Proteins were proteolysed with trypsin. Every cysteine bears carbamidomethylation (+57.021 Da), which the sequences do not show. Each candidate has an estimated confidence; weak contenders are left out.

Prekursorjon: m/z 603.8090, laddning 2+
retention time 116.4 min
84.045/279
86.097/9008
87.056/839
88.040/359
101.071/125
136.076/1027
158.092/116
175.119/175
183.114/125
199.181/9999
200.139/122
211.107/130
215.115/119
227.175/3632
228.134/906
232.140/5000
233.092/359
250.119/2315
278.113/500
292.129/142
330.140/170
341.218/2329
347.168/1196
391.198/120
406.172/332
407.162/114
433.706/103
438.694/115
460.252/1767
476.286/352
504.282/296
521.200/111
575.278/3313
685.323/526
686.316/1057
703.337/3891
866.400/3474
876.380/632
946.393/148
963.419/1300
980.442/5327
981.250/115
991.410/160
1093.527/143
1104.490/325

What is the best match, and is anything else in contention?
LLNYQDLDGR
Chance of being right: 99%

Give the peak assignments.
84.045: imm(Q-NH3), 86.097: imm(L/I), 87.056: imm(N), 88.040: imm(D), 101.071: imm(Q), 136.076: imm(Y), 158.092: y1-NH3+, 175.119: y1+, 199.181: a2+, 200.139: internal LN-CO, 215.115: y2-NH3+, 227.175: b2+, 228.134: internal LN, 232.140: y2+, 250.119: internal NY-CO, 278.113: internal NY, 292.129: internal YQ, 330.140: y3-NH3+, 341.218: b3+, 347.168: y3+, 391.198: internal LNY, 406.172: internal NYQ, 433.706: y7++, 460.252: y4+, 476.286: a4+, 504.282: b4+, 521.200: internal NYQD, 575.278: y5+, 685.323: y6-H2O+, 686.316: y6-NH3+, 703.337: y6+, 866.400: y7+, 963.419: y8-NH3+, 980.442: y8+, 1093.527: y9+